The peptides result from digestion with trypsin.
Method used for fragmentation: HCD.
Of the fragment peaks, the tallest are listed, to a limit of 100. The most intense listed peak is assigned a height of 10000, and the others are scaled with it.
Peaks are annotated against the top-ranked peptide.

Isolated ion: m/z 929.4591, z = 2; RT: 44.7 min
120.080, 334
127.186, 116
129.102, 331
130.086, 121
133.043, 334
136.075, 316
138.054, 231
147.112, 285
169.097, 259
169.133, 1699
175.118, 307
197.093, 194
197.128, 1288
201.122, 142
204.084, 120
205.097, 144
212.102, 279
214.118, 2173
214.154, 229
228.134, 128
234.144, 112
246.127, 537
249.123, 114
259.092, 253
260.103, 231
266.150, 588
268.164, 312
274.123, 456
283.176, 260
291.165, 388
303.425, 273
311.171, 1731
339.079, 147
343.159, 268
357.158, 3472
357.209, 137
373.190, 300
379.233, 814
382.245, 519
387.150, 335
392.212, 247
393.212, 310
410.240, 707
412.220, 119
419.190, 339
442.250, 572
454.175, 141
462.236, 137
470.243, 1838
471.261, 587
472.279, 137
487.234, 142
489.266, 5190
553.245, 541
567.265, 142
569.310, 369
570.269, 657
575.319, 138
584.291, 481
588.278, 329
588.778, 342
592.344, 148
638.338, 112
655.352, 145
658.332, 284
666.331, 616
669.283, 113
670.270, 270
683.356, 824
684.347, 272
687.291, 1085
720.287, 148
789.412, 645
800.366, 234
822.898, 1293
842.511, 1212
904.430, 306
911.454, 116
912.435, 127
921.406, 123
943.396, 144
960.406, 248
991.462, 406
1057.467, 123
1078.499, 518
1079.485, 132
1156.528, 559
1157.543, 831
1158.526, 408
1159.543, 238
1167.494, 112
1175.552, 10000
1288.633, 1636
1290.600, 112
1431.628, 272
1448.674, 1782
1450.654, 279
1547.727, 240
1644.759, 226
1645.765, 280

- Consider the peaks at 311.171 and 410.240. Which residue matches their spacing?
  The gap equals 99.069 and corresponds to valine (V), which has a residue mass of 99.068.

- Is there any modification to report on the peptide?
  Yes. Modification entry: carbamidomethylation on C5.

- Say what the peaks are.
  147.112 y1
234.144 y2
291.165 y3
392.212 y4
489.266 y5
789.412 y8
904.430 y9
991.462 y10
1078.499 y11
1175.552 y12
588.278 y12++
1288.633 y13
1448.674 y14
1547.727 y15
822.898 y16++
214.118 b2
311.171 b3
410.240 b4
570.269 b5
683.356 b6
1156.528 b11
129.102 y1-H2O
130.086 y1-NH3
471.261 y5-H2O
487.234 y10-H2O++
1157.543 y12-H2O
1158.526 y12-NH3
1431.628 y14-NH3
197.093 b2-NH3
393.212 b4-NH3
553.245 b5-NH3
666.331 b6-NH3
283.176 a3
382.245 a4
169.133 PV-CO internal
197.128 PV internal
212.102 NP internal
246.127 C[+57.0215]L-CO internal
260.103 VC[+57.0215] internal
274.123 C[+57.0215]L internal
343.159 PTGS internal
357.158 PVC[+57.0215] internal
373.190 VC[+57.0215]L internal
387.150 PSSD internal
412.220 NVPT internal
470.243 PVC[+57.0215]L internal
133.043 imm. C(cam)
588.778 y12++ isotope

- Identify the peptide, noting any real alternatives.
  VNPVC[+57.0215]LPSSDSNVPTGSK
Estimated confidence: firm
Also possible: none

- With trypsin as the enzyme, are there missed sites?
  None present.

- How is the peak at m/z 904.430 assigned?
  m/z 904.430, ion y9, the last 9 residues (DSNVPTGSK), charge 1+.

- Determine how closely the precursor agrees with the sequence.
  Calc. m/z 929.4542, error +5.3 ppm.

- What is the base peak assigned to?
  Peak m/z 1175.552 -> y12: the last 12 residues (PSSDSNVPTGSK), charge 1+.